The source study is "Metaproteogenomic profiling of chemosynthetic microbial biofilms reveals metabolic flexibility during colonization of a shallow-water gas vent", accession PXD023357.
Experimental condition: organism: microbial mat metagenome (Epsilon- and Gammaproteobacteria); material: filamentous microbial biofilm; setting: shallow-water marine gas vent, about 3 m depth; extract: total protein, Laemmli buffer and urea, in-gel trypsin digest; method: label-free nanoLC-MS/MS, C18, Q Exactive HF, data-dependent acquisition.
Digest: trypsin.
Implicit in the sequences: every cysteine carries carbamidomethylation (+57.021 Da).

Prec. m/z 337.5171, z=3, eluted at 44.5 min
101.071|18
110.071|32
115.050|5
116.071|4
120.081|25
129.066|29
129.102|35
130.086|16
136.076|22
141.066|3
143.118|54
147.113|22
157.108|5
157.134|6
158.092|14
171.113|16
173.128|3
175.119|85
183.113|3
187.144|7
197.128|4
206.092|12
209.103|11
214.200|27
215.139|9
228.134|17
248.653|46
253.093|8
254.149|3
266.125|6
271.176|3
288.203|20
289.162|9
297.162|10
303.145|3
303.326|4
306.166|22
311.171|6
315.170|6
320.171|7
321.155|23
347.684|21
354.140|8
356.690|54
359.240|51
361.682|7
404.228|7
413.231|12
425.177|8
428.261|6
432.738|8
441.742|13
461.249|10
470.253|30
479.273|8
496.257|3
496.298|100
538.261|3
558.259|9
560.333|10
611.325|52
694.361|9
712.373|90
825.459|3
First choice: AGGLTDHAIR
Estimated confidence: 0.99
Modifications: none; Precursor mass error: -1.0 ppm; Explained intensity: 76%; Cleavages seen: 9 of 9; Order not fixed by the main ion series: none
Peak identities: y1 (175.119) | y2 (288.203) | y3 (359.240) | y4 (496.298) | y4++ (248.653) | y5 (611.325) | y5++ (306.166) | y6 (712.373) | y6++ (356.690) | y7 (825.459) | y7++ (413.231) | y8++ (441.742) | y9++ (470.253) | b2 (129.066) | y1-H2O (157.108) | y2-NH3 (271.176) | y4-NH3 (479.273) | y5-H2O++ (297.162) | y6-H2O (694.361) | y6-H2O++ (347.684) | y7-H2O++ (404.228) | y8-H2O++ (432.738) | y9-H2O++ (461.249) | a2 (101.071) | a3 (158.092) | int GG (115.050) | int GL-CO (143.118) | int GL (171.113) | int LT-CO (187.144) | int LT-H2O (197.128) | int HA (209.103) | int LT (215.139) | int GGL (228.134) | int DH (253.093) | int TDH (354.140) | int TDHA (425.177) | immonium H (110.071)